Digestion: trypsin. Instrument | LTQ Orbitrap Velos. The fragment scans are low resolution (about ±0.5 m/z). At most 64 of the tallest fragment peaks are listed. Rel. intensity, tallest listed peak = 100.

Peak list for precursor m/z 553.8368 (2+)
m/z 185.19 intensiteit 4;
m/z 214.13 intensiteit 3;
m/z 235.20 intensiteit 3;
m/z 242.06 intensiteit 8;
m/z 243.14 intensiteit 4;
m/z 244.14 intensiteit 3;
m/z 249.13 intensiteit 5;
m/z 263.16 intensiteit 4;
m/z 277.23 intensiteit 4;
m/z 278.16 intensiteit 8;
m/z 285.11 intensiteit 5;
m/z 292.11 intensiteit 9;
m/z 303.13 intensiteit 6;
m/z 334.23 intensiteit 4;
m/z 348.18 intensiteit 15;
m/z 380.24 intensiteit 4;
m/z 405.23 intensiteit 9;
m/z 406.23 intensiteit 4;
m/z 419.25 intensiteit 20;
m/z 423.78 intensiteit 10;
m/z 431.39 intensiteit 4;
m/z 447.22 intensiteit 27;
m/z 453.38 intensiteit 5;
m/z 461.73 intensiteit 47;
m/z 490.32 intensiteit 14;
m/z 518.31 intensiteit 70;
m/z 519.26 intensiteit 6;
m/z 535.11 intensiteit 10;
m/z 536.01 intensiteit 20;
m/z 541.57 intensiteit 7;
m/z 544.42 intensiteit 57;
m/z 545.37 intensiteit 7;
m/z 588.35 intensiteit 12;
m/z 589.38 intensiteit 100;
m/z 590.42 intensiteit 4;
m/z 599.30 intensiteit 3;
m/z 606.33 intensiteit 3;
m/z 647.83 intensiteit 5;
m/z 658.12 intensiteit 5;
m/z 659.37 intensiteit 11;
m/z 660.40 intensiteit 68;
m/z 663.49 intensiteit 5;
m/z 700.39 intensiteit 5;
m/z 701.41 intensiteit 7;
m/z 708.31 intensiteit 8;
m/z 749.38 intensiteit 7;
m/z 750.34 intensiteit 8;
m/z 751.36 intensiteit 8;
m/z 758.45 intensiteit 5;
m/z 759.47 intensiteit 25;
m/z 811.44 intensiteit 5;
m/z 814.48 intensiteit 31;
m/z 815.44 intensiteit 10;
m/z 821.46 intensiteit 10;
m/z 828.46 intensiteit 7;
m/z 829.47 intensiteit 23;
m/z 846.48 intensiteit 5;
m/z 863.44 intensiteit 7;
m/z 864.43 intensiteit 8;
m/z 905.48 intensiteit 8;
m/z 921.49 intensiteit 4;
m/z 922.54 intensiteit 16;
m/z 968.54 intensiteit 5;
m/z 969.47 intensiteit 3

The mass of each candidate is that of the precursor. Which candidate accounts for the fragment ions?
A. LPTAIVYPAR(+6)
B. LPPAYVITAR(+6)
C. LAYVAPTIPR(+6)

Option C.

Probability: 99%
Fragment assignments:
278.16	y2
589.38	y5
660.40	y6
759.47	y7
380.24	y7++
922.54	y8
461.73	y8++
185.19	b2
348.18	b3
447.22	b4
518.31	b5
829.47	b8
905.48	y8-NH3
811.44	b8-H2O
419.25	a4
490.32	a5
544.42	precursor-H2O++
519.26	b5 M+1
590.42	y5 M+1